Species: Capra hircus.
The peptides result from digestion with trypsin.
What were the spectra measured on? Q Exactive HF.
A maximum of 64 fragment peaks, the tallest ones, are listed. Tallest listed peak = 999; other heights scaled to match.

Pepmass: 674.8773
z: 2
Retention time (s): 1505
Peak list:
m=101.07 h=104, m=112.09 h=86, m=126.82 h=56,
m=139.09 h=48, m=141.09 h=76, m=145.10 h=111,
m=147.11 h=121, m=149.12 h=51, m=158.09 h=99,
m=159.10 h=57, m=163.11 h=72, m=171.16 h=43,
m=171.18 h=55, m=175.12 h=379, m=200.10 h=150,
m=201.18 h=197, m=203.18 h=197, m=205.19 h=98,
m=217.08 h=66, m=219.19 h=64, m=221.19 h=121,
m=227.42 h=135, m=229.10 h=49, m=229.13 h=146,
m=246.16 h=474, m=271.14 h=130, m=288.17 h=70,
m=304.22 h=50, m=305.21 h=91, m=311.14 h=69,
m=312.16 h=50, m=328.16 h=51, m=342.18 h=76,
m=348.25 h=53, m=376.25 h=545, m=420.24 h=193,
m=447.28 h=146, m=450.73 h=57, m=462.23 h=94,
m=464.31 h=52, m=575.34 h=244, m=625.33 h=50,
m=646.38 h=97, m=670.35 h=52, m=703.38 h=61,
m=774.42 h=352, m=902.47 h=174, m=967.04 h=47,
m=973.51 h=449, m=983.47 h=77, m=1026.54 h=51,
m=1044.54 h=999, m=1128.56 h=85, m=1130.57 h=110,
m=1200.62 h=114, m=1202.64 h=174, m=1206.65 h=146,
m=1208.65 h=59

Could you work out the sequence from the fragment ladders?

Taking the precursor at m/z 674.8773 with its charge of 2+, we get a neutral mass of 1347.740 Da.

y ladder, read from the C-terminal end, beginning with water plus a proton (19.018):
y1 175.12: +156.10 = R
y2 246.16: +71.04 = A
y4 462.23: +216.07 = a gap consistent with D + T, or E + S
y6 703.38: +241.15 = a gap consistent with L/I + Q
y7 774.42: +71.04 = A
y8 902.47: +128.05 = Q
y9 973.51: +71.04 = A
What remains between the final y ion and the whole peptide (MH+)? 375.24 = A with the terminal +304.21

b fragments, read from the N-terminus, starting with one proton (1.007):
b1 376.25: +375.24 = A with the terminal +304.21
b2 447.28: +71.03 = A
b3 575.34: +128.06 = Q
b4 646.38: +71.04 = A

Together the steps give [iTRAQ8plex]-AAQA[241.15][216.07]AR, with each open stretch written as its mass.

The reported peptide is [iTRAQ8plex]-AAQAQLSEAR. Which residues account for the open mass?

The gap of 241.15 is QL, calculated 241.143.
The gap of 216.07 is SE, calculated 216.075.
Its calculated mass is 1347.741 Da, and the precursor gives 1347.740.

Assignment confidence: 99%
Labelled peaks:
101.07  Imm-Q
112.09  Imm-R-NH3
158.09  y1-NH3
175.12  y1
200.10  int AQ
217.08  int SE
229.13  y2-NH3
246.16  y2
271.14  int AQA
328.16  int QAQ
348.25  a1
376.25  b1
447.28  b2
462.23  y4
575.34  b3
646.38  b4
703.38  y6
774.42  y7
902.47  y8
973.51  y9